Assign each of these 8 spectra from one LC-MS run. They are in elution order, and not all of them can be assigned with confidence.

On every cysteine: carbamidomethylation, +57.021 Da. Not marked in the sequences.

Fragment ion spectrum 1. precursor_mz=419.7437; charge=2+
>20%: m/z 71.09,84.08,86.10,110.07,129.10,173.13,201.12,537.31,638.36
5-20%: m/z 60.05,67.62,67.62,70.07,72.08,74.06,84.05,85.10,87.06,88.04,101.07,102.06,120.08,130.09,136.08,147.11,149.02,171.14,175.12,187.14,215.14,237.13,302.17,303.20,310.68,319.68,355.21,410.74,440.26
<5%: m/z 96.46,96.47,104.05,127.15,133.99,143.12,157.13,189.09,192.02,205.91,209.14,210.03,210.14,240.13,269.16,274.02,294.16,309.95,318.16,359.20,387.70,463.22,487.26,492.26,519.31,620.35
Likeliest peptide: SLTPHGVK
Chance of being right: 0.75
Fragment ions: 60.05 -> a1; 70.07 -> Imm-P; 72.08 -> Imm-V; 74.06 -> Imm-T; 84.08 -> Imm-K-NH3; 86.10 -> Imm-L/I; 110.07 -> Imm-H; 129.10 -> y1-H2O; 130.09 -> y1-NH3; 147.11 -> y1; 173.13 -> a2; 187.14 -> internal-LT-CO; 201.12 -> b2; 215.14 -> internal-LT; 269.16 -> y5^2; 294.16 -> internal-HGV; 302.17 -> b3; 303.20 -> y3; 310.68 -> y6-H2O^2; 319.68 -> y6^2; 410.74 -> parent-H2O^2; 440.26 -> y4; 537.31 -> y5; 620.35 -> y6-H2O; 638.36 -> y6

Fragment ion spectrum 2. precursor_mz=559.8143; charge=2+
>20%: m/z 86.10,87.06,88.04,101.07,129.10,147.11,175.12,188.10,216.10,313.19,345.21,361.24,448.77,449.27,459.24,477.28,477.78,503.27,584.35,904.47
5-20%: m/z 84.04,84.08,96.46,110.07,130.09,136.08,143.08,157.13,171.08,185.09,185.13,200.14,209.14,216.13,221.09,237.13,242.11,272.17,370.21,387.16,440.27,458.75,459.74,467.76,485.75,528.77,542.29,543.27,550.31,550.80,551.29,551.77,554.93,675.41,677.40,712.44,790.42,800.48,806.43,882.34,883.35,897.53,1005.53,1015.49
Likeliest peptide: LAQEGFKPTK
Chance of being right: 0.85
Fragment ions: 84.04 -> Imm-E-H2O; 84.08 -> Imm-K-NH3; 86.10 -> Imm-L/I; 101.07 -> Imm-Q; 129.10 -> y1-H2O; 130.09 -> y1-NH3; 147.11 -> y1; 157.13 -> a2; 185.13 -> b2; 313.19 -> b3; 345.21 -> y3; 458.75 -> y8-H2O^2; 459.24 -> y8-NH3^2; 467.76 -> y8^2; 503.27 -> y9^2; 550.80 -> parent-H2O^2; 677.40 -> y6; 806.43 -> y7; 1005.53 -> y9

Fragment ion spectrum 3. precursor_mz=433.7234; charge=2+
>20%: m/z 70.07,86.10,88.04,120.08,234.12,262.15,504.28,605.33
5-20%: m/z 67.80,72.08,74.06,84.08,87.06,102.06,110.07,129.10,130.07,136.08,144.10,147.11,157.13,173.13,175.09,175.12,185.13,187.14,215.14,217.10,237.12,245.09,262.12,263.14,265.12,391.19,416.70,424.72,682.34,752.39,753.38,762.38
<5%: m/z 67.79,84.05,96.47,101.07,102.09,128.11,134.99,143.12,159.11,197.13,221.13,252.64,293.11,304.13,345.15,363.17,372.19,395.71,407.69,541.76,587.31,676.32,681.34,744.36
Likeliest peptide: NFTIESR
Chance of being right: 0.95
Fragment ions: 74.06 -> Imm-T; 84.05 -> Imm-E-H2O; 86.10 -> Imm-L/I; 87.06 -> a1; 102.06 -> Imm-E; 120.08 -> Imm-F; 175.12 -> y1; 187.14 -> internal-TI-CO; 197.13 -> internal-TI-H2O; 215.14 -> internal-TI; 234.12 -> a2; 245.09 -> b2-NH3; 252.64 -> y4^2; 262.12 -> b2; 262.15 -> y2; 345.15 -> b3-H2O; 363.17 -> b3; 391.19 -> y3; 424.72 -> parent-H2O^2; 504.28 -> y4; 587.31 -> y5-H2O; 605.33 -> y5; 752.39 -> y6

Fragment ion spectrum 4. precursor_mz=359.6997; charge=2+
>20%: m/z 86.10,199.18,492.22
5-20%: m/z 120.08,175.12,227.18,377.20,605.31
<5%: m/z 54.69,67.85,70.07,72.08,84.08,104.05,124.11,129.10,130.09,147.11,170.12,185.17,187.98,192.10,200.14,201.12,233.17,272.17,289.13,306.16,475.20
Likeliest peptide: unassigned

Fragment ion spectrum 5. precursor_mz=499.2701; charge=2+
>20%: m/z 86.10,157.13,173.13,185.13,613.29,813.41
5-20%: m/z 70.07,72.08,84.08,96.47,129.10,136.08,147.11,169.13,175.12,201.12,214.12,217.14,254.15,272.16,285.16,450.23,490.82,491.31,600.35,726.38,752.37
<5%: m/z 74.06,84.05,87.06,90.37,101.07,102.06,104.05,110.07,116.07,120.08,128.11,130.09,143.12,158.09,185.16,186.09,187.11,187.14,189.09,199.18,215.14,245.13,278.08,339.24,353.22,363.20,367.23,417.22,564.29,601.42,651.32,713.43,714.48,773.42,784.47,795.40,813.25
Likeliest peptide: AISLYSSTR
Chance of being right: 0.95
Fragment ions: 74.06 -> Imm-T; 86.10 -> Imm-L/I; 136.08 -> Imm-Y; 157.13 -> a2; 158.09 -> y1-NH3; 173.13 -> internal-IS-CO; 175.12 -> y1; 185.13 -> b2; 189.09 -> internal-ST; 201.12 -> internal-IS; 254.15 -> b3-H2O; 272.16 -> b3; 363.20 -> y3; 367.23 -> b4-H2O; 450.23 -> y4; 613.29 -> y5; 726.38 -> y6; 795.40 -> y7-H2O; 813.41 -> y7
Further peaks fit a co-eluting peptide: LMTSFGQGR (2+), giving 245.13 -> b2; 417.22 -> y4; 564.29 -> y5; 651.32 -> y6; 752.37 -> y7

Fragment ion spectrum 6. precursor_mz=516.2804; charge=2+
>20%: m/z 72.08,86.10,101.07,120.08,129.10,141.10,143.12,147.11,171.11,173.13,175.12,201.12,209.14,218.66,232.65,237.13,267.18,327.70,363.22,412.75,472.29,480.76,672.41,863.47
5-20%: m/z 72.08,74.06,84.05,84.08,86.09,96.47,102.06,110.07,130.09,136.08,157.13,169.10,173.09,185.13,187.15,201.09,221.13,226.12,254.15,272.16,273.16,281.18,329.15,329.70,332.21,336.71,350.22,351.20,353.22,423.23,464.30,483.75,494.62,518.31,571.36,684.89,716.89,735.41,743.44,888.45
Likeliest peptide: APQEAAIGFK
Chance of being right: 0.75
Fragment ions: 84.05 -> Imm-E-H2O; 84.08 -> Imm-K-NH3; 86.10 -> Imm-L/I; 101.07 -> Imm-Q; 102.06 -> Imm-E; 120.08 -> Imm-F; 129.10 -> y1-H2O; 130.09 -> y1-NH3; 141.10 -> a2; 147.11 -> y1; 169.10 -> b2; 329.15 -> internal-QEA; 351.20 -> y3; 423.23 -> y8-H2O^2; 480.76 -> y9^2; 735.41 -> y7; 863.47 -> y8

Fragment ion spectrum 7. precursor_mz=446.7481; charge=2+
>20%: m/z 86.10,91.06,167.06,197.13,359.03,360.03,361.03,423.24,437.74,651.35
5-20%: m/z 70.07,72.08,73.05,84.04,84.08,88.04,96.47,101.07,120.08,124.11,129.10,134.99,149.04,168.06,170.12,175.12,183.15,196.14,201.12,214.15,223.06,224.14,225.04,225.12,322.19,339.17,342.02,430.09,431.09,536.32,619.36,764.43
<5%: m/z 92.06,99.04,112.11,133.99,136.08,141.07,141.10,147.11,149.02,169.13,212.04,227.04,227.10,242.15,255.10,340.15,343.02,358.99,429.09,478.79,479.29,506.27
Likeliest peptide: QLDITFR
Chance of being right: 0.98
Fragment ions: 84.04 -> Imm-Q-NH3; 86.10 -> Imm-L/I; 88.04 -> Imm-D; 101.07 -> a1; 120.08 -> Imm-F; 175.12 -> y1; 214.15 -> a2; 224.14 -> b2-H2O; 225.12 -> b2-NH3; 242.15 -> b2; 322.19 -> y2; 339.17 -> b3-H2O; 340.15 -> b3-NH3; 423.24 -> y3; 437.74 -> parent-H2O^2; 536.32 -> y4; 651.35 -> y5; 764.43 -> y6

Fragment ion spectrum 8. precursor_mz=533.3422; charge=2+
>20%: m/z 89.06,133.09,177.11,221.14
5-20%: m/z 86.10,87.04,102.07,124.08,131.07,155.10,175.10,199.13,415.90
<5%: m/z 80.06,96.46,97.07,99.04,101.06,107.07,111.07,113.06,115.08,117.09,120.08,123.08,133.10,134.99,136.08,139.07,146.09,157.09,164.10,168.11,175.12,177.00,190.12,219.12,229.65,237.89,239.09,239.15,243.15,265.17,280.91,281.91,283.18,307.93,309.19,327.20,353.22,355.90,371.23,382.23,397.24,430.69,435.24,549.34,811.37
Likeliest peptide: unknown

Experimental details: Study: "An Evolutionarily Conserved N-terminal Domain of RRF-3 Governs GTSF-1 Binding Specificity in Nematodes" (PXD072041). Species in the dataset: Caenorhabditis briggsae and Pristionchus pacificus. Experimental condition: material: whole animals (gravid adults); genotype: wild type; treatment: IgG control (rabbit IgG); time: adult; extract: immunoprecipitation. The digest was prepared with trypsin. The fragmentation method was HCD, and the measurements were made on Q Exactive Plus.